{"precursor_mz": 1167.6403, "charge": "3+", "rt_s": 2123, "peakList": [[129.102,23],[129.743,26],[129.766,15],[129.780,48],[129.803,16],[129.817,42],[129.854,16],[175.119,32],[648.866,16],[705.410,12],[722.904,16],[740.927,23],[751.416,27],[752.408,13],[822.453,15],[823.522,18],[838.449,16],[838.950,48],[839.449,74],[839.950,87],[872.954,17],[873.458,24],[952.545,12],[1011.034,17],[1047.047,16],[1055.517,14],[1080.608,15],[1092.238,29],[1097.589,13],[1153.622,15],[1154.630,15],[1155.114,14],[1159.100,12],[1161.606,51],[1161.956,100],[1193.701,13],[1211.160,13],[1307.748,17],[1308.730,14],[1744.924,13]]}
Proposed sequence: VAKVRLTNGEEVIAYIGGEGHNLQEHSIVLVR, probability 0.90
Chemical formula: C154H254N46O47
Cleavages seen: 13 of 31
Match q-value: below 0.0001
Protein match: Small ribosomal subunit protein uS12 (rpsL, B2UMU4)
Location: 52-83
Species: Akkermansia muciniphila
Neutral mass: 3499.899 Da
Residues the ladder does not order: V1-V12, G17-E19, H26-V31
Fragment ions: 175.119 (y1), 648.866 (b12^2), 705.410 (b13^2), 722.904 (y12^2), 740.927 (b14^2), 751.416 (y13^2), 822.453 (b15^2), 823.522 (y7), 872.954 (y16^2), 873.458 (y16^2 iso1), 952.545 (y8), 1011.034 (y18^2), 1080.608 (y9), 1097.589 (b21^2), 1161.956 (p-NH3^3), 1193.701 (y10), 1211.160 (b23^2), 1307.748 (y11), 1744.924 (y16)

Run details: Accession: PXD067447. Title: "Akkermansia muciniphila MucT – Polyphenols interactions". The specimen is from Akkermansia muciniphila ATCC BAA-835. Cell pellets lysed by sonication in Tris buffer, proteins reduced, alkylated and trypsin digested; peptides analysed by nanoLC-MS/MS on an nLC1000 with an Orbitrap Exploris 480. Experimental condition: strain: MucT (ATCC BAA-835); material: cells; medium: basal medium; treatment: vehicle control; time: 21 h. Enzyme used for proteolysis: trypsin. Fragment spectra were generated by HCD and measured on Orbitrap Exploris 480.